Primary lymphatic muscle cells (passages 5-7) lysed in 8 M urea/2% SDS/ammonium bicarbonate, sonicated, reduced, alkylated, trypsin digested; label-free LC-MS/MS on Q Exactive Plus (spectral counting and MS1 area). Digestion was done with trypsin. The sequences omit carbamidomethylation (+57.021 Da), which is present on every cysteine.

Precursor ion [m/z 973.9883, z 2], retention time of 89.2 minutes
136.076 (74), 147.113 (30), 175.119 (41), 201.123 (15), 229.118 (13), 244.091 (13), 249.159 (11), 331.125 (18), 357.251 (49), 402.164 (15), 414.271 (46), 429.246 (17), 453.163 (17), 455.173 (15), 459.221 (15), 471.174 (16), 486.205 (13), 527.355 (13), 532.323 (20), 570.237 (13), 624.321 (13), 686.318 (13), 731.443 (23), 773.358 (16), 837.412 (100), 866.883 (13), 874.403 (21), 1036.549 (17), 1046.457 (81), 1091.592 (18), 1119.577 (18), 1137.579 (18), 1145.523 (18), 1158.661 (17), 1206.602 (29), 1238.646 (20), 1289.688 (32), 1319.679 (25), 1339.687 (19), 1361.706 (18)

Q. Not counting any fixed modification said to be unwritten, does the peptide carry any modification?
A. The answer is no.

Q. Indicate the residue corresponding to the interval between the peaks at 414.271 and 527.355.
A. The gap is 113.084, which matches leucine or isoleucine (L/I), residue mass 113.084.

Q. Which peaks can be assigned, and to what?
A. 147.113 -> y1+ | 331.125 -> b3+ | 357.251 -> y3+ | 402.164 -> b4+ | 414.271 -> y4+ | 527.355 -> y5+ | 731.443 -> y7+ | 1158.661 -> y11+ | 1289.688 -> y12+

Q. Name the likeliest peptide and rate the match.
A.
1. DSQAQQMAENLGFLGPLK (confidence 0.99)

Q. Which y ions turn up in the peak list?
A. y1, y3, y4, y5, y7, y11 and y12.

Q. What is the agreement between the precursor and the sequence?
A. That is an error of +2.7 ppm, since the calculated m/z is 973.9857.

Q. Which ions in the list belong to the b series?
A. b3 and b4.

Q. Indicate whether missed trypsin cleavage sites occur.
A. Missed sites: 0.